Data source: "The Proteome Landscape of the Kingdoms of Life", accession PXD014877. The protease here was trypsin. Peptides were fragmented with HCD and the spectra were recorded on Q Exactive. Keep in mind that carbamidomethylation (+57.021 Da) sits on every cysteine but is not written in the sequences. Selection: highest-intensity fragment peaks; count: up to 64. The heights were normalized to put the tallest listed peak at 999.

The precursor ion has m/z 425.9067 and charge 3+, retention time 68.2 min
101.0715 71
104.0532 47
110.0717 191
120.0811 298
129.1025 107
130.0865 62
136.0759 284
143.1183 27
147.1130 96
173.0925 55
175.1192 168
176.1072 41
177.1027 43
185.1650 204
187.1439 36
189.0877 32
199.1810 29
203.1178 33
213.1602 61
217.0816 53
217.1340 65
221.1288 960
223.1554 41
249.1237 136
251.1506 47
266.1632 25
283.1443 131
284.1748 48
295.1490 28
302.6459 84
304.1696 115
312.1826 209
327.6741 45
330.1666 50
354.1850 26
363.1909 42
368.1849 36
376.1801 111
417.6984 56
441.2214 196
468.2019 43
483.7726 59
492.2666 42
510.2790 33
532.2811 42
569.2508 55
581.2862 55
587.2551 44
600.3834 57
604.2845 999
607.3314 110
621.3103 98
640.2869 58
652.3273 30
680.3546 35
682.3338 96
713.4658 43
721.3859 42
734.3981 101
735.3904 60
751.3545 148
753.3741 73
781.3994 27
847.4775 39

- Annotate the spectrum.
  147.1130: y1 +K
284.1748: y2 +H
492.2666: y4 +AH
621.3103: y5 +E
734.3981: y6 +L
847.4775: y7 +L
532.2811: y9(2+) +DT
213.1602: b2 +VI
129.1025: y1-18
130.0865: y1-17
266.1632: y2-18
604.2845: y5-17
302.6459: y5-17(2+)
185.1650: a2
330.1666: int(IDT)
110.0717: immonium H

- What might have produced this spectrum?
    VIDTLLEAHHK: 99%

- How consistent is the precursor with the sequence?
  The m/z should be 425.9067 in theory, so the error is 0.0 ppm.

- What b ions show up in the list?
  b2.

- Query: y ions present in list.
  y1, y2, y4, y5, y6, y7 and y9.